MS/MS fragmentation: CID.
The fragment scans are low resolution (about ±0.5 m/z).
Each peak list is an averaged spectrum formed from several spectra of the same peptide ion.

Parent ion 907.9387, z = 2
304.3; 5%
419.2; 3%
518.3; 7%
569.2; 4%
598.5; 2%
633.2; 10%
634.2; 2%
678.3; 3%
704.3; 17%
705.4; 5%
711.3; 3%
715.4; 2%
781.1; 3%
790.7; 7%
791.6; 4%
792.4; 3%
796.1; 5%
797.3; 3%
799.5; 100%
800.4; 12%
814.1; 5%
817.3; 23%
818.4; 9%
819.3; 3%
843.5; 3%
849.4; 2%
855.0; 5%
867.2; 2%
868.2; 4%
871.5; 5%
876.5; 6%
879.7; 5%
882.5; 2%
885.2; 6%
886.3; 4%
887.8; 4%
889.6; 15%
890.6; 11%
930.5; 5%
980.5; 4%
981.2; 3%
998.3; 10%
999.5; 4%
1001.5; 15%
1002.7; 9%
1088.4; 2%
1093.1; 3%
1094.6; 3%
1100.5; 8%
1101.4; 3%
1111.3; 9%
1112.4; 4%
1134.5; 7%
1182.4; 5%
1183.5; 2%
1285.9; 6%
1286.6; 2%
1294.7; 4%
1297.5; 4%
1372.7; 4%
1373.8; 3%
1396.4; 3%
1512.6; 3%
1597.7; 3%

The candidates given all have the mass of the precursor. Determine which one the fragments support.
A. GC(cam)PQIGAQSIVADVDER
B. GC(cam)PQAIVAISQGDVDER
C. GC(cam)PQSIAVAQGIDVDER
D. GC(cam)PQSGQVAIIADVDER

D: GC(cam)PQSGQVAIIADVDER.

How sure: 99%
Peak assignments: y(2) +ER 304.3; y(3) +D 419.2; y(4) +V 518.3; y(5) +D 633.2; y(6) +A 704.3; y(7) +I 817.3; y(8) +I 930.5; y(9) +A 1001.5; y(10) +V 1100.5; y(13) +SGQ 1372.7; y(15) +PQ 1597.7; y(15)^2+ 799.5; b(7) 715.4; b(9) +VA 885.2; b(10) +I 998.3; b(11) +I 1111.3; b(12) +A 1182.4; b(13) +D 1297.5; b(6)-18 569.2; b(9)-18 867.2; b(9)-17 868.2; b(10)-18 980.5; b(11)-17 1094.6; y(5) M+1 634.2; y(6) M+1 705.4; y(7) M+1 818.4; b(9) M+1 886.3; y(10) M+1 1101.4; b(11) M+1 1112.4; b(12) M+1 1183.5; y(13) M+1 1373.8